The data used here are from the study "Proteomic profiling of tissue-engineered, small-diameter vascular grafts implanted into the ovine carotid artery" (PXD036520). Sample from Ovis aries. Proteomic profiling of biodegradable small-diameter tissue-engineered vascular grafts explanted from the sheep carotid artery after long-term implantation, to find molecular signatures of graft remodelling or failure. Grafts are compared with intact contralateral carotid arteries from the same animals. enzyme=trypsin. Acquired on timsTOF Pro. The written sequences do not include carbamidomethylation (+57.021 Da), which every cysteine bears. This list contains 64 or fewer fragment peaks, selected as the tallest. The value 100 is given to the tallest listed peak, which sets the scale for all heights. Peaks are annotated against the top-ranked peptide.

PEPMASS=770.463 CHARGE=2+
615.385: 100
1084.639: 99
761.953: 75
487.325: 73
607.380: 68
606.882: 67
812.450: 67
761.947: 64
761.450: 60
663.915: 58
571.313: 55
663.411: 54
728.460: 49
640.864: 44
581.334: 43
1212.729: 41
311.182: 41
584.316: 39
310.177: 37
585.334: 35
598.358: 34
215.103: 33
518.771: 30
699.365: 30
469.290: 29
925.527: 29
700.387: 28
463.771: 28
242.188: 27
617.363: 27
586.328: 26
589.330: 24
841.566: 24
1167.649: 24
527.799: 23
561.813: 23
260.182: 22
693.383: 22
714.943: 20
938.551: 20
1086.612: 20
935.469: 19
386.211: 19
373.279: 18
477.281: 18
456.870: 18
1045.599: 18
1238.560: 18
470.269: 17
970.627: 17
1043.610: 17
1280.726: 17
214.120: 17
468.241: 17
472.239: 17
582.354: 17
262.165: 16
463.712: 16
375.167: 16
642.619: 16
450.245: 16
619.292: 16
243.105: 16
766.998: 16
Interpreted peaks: b2 at 215.10; y2-H2O at 242.19; b3-H2O at 310.18; y3 at 373.28; y4 at 487.33; b5 at 571.31; b10^2 at 584.32; y5-NH3 at 598.36; y5 at 615.39; b11^2 at 640.86; y11^2 at 663.41; y11^2 13C at 663.92; b6 at 699.37; y6 at 728.46; precursor-H2O^2 at 761.45; precursor-NH3^2 at 761.95; precursor-H2O^2 13C at 761.95; b7 at 812.45; y7 at 841.57; b8 at 925.53; y9 at 1084.64; b10 at 1167.65; y10 at 1212.73; b11 at 1280.73
Putative peptide: [Acetyl]-ATLKDQLIQNLLK
Confidence: very strong, 99%
Modified residues: acetylation on the N-terminus
Chemical formula: C69H122N18O21
Calculated mass: 1538.9032 Da
Matched intensity: 55%
Cleavages seen: 10 of 12
Neutral mass: 1538.911 Da